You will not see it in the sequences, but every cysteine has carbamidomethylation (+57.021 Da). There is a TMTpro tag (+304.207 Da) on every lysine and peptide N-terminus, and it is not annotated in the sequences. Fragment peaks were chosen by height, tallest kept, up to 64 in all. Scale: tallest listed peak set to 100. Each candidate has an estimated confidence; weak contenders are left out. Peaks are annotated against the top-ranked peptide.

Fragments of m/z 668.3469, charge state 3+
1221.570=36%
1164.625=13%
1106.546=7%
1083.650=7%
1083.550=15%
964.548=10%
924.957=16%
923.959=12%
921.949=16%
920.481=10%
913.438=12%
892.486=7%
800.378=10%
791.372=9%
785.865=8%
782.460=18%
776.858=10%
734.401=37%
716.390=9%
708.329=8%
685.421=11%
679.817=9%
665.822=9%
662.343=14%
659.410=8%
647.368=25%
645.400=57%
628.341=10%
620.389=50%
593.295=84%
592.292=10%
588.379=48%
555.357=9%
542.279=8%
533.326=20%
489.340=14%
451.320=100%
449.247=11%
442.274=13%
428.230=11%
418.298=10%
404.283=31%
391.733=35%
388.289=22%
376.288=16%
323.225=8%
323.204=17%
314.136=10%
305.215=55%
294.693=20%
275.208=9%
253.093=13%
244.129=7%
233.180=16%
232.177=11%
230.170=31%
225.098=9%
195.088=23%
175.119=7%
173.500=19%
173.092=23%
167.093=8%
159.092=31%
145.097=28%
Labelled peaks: y1 +K = 451.320, y2 +H = 588.379, y2^2+ = 294.693, y3 +G = 645.400, y3^2+ = 323.204, y4 +H = 782.460, y4^2+ = 391.733, y5^2+ +D = 449.247, y7 +GE = 1083.550, y7^2+ = 542.279, y11^2+ = 800.378, b1 +V = 404.283, b2 +E = 533.326, b3 +N = 647.368, b4 +S = 734.401, b5 +W = 920.481, b7 +GE = 1106.546, b8 +D = 1221.570, b9^2+ +H = 679.817, b10^2+ +G = 708.329, b11^2+ +H = 776.858, y11-H2O^2+ = 791.372, b4-H2O = 716.390, a1 = 376.288, a5 = 892.486, precursor-H2O^3+ = 662.343, int HG-CO = 167.093, int HG = 195.088, int DH-CO = 225.098, int DH = 253.093, immonium W = 159.092, whole tag = 305.215
Likeliest peptide: VENSWGEDHGHK
Match probability: 99%
Chemical formula: C75[13C]14H133N21[15N]4O27
Monoisotopic mass: 2002.0154 Da
Explained intensity: 58%
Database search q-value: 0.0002
Protein: Bleomycin hydrolase (Blmh, P70645)
Location: 394-405
Organism: Rattus norvegicus
Precursor neutral mass: 2002.019 Da
Residues whose order the peaks leave open: G6-E7

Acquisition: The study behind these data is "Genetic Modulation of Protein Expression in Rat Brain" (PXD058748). The sample material stems from Rattus norvegicus. Sample conditions: material: whole brain. The sample was digested using trypsin. The fragmentation method was HCD, and the measurements were made on Orbitrap Fusion.